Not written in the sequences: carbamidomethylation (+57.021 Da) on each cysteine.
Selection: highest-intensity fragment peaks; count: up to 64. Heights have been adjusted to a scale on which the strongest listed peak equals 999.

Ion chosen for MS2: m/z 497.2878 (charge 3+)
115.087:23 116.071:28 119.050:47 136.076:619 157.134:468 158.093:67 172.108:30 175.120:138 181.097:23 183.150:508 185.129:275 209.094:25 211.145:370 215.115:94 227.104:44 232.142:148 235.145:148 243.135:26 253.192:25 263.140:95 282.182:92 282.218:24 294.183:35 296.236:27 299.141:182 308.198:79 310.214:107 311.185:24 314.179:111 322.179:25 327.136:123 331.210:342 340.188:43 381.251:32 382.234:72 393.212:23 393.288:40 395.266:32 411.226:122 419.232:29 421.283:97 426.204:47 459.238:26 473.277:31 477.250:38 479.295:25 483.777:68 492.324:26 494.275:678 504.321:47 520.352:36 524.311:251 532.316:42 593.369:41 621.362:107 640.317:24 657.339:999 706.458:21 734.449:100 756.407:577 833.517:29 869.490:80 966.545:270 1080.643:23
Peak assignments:
m/z 136.076: immonium Y
m/z 157.134: a2
m/z 158.093: y1-NH3
m/z 175.120: y1
m/z 183.150: int. PL-CO
m/z 185.129: b2
m/z 209.094: int. EP-H2O
m/z 211.145: int. PL
m/z 215.115: y2-NH3
m/z 227.104: int. EP
m/z 232.142: y2
m/z 235.145: int. VY-CO
m/z 243.135: int. LE
m/z 263.140: int. VY
m/z 299.141: int. YY-CO
m/z 308.198: int. PLP
m/z 310.214: int. PIV
m/z 322.179: int. LEP-H2O
m/z 327.136: int. YY
m/z 331.210: y3
m/z 340.188: int. LEP
m/z 393.212: b4-H2O
m/z 411.226: b4
m/z 421.283: int. PLPI
m/z 426.204: int. VYY
m/z 473.277: int. PIVY
m/z 477.250: y4-NH3
m/z 483.777: y8^2
m/z 494.275: y4
m/z 520.352: int. PLPIV
m/z 524.311: b5
m/z 593.369: a6
m/z 621.362: b6
m/z 640.317: y5-NH3
m/z 657.339: y5
m/z 706.458: a7
m/z 734.449: b7
m/z 756.407: y6
m/z 833.517: b8
m/z 869.490: y7
m/z 966.545: y8
Rank 1: ALEPLPIVYYVGR, 0.98
Modifications: none | Formula: C72H112N16O18 | Calculated mass: 1488.8341 Da | Intensity explained: 90% | Precursor neutral mass: 1488.842 Da | Residues the ladder does not order: A1-L2, E3-P4

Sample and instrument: The sample was obtained from Homo sapiens. Fragmentation | HCD.